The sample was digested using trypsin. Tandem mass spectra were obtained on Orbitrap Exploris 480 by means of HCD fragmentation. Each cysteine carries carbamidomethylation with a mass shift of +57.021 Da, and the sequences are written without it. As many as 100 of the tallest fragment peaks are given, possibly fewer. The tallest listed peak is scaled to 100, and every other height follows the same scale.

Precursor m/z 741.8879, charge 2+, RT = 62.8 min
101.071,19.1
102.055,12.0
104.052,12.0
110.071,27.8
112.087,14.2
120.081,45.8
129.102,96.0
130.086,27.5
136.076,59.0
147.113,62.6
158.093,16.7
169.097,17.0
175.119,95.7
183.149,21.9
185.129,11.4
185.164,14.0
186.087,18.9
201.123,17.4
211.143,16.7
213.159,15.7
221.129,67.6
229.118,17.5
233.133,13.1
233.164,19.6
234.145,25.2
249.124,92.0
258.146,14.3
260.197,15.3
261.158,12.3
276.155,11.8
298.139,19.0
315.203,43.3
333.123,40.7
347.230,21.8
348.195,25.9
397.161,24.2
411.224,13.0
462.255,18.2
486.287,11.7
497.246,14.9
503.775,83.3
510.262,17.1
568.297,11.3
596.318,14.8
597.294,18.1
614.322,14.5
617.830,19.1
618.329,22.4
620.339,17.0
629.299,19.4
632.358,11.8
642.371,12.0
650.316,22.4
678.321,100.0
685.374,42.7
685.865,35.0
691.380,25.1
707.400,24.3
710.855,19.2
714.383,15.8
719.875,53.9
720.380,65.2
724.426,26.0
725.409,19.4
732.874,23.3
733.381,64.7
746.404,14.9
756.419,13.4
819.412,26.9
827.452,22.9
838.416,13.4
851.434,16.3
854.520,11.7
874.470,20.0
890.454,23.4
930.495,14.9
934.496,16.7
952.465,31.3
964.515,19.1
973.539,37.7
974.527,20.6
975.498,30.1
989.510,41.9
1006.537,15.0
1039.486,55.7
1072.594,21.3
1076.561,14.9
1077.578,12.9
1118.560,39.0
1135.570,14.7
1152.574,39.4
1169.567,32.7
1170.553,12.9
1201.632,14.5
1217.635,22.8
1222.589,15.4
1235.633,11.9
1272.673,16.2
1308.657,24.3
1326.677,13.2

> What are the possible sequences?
{"TFVEGIENVYRR": "99%"}

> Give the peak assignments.
m/z 175.119: y1
m/z 707.400: y5
m/z 1006.537: y8
m/z 503.775: y8^2
m/z 1135.570: y9
m/z 568.297: y9^2
m/z 617.830: y10^2
m/z 249.124: b2
m/z 348.195: b3
m/z 989.510: b9
m/z 1152.574: b10
m/z 1308.657: b11
m/z 158.093: y1-17
m/z 819.412: y6-17
m/z 1118.560: y9-17
m/z 1217.635: y10-17
m/z 221.129: a2
m/z 732.874: precursor-18^2
m/z 733.381: precursor-17^2
m/z 102.055: imm E
m/z 112.087: imm R-17
m/z 120.081: imm F
m/z 136.076: imm Y
m/z 618.329: y10^2 13C
Probably mixed in: LPAEVVQNGISVEK (2+), giving y1 147.113, b2 211.143, y2 276.155, b4 411.224, y4 462.255, y6 632.358, y7 746.404, y10 1072.594, y12 1272.673